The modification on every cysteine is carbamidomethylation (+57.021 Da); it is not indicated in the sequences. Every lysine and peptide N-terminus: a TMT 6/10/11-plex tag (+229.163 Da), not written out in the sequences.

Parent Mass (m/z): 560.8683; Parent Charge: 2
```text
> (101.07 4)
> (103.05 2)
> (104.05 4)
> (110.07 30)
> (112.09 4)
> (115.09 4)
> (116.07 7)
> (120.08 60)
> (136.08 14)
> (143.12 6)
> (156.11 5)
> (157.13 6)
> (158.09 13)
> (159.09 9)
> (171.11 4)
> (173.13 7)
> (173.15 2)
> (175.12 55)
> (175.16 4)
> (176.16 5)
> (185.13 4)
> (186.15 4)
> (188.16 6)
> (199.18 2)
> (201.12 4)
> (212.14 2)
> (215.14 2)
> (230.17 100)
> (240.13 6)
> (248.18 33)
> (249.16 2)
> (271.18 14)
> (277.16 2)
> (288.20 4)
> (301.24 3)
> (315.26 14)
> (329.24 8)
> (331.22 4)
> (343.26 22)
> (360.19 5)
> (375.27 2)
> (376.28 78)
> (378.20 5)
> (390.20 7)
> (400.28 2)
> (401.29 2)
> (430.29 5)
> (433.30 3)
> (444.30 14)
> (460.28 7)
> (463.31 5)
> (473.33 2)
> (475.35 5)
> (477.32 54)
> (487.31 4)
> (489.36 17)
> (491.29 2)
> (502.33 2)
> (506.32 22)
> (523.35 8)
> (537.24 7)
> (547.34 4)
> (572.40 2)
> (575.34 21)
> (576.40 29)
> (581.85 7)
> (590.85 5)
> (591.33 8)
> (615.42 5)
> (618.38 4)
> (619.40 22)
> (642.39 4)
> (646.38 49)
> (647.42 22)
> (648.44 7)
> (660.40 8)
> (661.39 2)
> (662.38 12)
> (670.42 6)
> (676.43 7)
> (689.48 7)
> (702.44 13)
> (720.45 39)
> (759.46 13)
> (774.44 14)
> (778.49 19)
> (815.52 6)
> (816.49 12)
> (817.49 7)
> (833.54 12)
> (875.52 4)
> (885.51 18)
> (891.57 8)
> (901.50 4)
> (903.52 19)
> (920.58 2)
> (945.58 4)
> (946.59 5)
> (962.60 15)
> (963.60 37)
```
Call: LYITLIR
Estimated probability: 70%
Could also be: IYLTLLR (confidence 30%)
Mass alone cannot separate the I and L versions.
Assignments (first sequence):
112.09	imm R-NH3
136.08	imm Y
158.09	y1-NH3
175.12	y1
230.17	tag ion
271.18	y2-NH3
288.20	y2
315.26	a1
343.26	b1
360.19	internal YIT-H2O
378.20	internal YIT
401.29	y3
502.33	y4
506.32	b2
615.42	y5
619.40	b3
702.44	b4-H2O
720.45	b4
778.49	y6
815.52	b5-H2O
833.54	b5

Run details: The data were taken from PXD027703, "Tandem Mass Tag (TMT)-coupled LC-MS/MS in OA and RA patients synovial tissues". Source species: Homo sapiens. The sample: run type: fraction series; material: synovial tissue; mixed groups: rheumatoid arthritis pools and osteoarthritis pools; extract: high pH reversed-phase peptide fraction. Digestion: trypsin. Setup: Q Exactive, HCD.